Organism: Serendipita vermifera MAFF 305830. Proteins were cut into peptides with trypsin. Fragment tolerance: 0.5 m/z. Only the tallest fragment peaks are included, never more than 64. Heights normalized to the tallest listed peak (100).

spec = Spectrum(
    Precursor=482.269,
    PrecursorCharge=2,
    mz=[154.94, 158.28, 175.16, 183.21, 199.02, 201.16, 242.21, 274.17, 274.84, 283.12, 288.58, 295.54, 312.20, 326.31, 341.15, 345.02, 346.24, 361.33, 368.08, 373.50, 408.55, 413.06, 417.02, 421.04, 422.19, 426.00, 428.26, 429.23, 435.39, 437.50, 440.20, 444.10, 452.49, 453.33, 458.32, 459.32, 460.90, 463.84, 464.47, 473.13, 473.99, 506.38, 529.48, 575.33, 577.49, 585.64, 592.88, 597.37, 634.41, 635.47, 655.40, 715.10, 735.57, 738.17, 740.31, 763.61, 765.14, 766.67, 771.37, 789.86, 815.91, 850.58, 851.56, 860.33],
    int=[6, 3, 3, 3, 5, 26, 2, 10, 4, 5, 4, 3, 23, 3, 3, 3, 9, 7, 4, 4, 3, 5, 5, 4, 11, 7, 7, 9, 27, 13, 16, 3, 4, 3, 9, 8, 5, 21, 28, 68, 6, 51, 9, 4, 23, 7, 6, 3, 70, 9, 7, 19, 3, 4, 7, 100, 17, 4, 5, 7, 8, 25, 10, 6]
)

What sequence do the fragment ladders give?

At charge 2+, a precursor m/z of 482.269 gives a neutral mass of 962.523 Da.

y series, read from the C-terminus, beginning at water plus a proton (19.018):
y1 175.16: +156.14 = R
y3 435.39: +260.23 = a gap, perhaps E + M, or F + L/I, or L/I + M(+15.99), or P + Y
y4 506.38: +70.99 = A
y5 577.49: +71.11 = A
y6 634.41: +56.92 = G
y7 763.61: +129.20 = E
y8 850.58: +86.97 = S
Beyond the last y ion, up to the whole peptide (MH+): 112.95 = L/I

Reading the b ions from the N-terminus, with a proton (1.007) as the start:
b2 201.16: +200.15 = a gap, perhaps A + E, or L/I + S, or T + V
b? 458.32: +257.16 = a gap, perhaps A + W, or C(+57.02) + P, or E + K/Q, or R + T
b? 529.48: +71.16 = A
(MH+ - H2O) less the final b ion: 416.04 = a gap, left open

The steps fix LSEGAA[gap 260.23]R, where a mass stands for residues that they leave open. Mass does not tell L from I, so L stands for either.

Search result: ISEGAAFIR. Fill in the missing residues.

260.23 Da is FI, whose residues add up to 260.152.
Whole peptide: calculated 962.519 Da, measured 962.523.

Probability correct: 0.99
Explained peaks: 763.61 y_7, 634.41 y_6, 473.13 precursor-18(2+), 506.38 y_4, 435.39 y_3, 201.16 b_2, 850.58 y_8, 312.20 b_3-18, 577.49 y_5, 851.56 y_8 iso1, 529.48 b_6, 635.47 y_6 iso1, 458.32 b_5, 175.16 y_1, 183.21 b_2-18, 158.28 y_1-17